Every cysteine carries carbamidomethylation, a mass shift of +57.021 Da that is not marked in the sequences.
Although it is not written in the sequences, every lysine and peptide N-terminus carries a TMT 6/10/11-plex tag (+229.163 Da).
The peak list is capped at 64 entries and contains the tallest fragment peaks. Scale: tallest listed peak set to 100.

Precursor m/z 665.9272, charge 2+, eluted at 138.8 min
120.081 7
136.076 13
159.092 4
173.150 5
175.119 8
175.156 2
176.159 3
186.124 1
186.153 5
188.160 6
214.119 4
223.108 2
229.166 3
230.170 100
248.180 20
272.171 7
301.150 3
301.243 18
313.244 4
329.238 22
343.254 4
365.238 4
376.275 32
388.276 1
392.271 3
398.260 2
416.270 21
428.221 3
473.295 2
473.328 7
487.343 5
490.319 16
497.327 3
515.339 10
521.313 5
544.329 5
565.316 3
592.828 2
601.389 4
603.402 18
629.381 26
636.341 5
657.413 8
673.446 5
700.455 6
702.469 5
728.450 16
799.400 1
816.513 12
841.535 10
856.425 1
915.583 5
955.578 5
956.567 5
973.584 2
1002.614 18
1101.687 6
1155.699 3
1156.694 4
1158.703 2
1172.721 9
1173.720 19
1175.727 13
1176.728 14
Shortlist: {"VSVNVLNK": "99%"}
Modifications: only the fixed ones
Chemical formula: C54[13C]8H109N13[15N]2O16
Calculated mass: 1329.8386 Da
Mass error: +1.0 ppm
Bond coverage: 7 of 7
Protein match: SID1 transmembrane family member 2 (SIDT2, Q8NBJ9)
Residues: 67-74
Organism: Homo sapiens
Order not shown by the fragments: none
Ions assigned: [(376.275, "y1 +K"), (490.319, "y2 +N"), (603.402, "y3 +L"), (702.469, "y4 +V"), (816.513, "y5 +N"), (915.583, "y6 +V"), (1002.614, "y7 +S"), (329.238, "b1 +V"), (416.270, "b2 +S"), (515.339, "b3 +V"), (629.381, "b4 +N"), (728.450, "b5 +V"), (841.535, "b6 +L"), (955.578, "b7 +N"), (473.295, "y2-NH3"), (398.260, "b2-H2O"), (497.327, "b3-H2O"), (301.243, "a1"), (388.276, "a2"), (487.343, "a3"), (601.389, "a4"), (700.455, "a5"), (657.413, "precursor-NH3²⁺"), (186.124, "internal VN-CO"), (214.119, "internal VN"), (301.150, "internal SVN"), (230.170, "whole tag")]

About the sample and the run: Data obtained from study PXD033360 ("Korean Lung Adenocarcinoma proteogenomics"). Organism: Homo sapiens. Sample details: material: lung tissue; clinical group: never-smoker lung adenocarcinoma without EGFR or ALK alteration; extract: tryptic peptides, high-pH reversed-phase fraction, global proteome; fraction: 22. Proteolytic enzyme: trypsin. MS instrument: Q Exactive | fragmentation: HCD.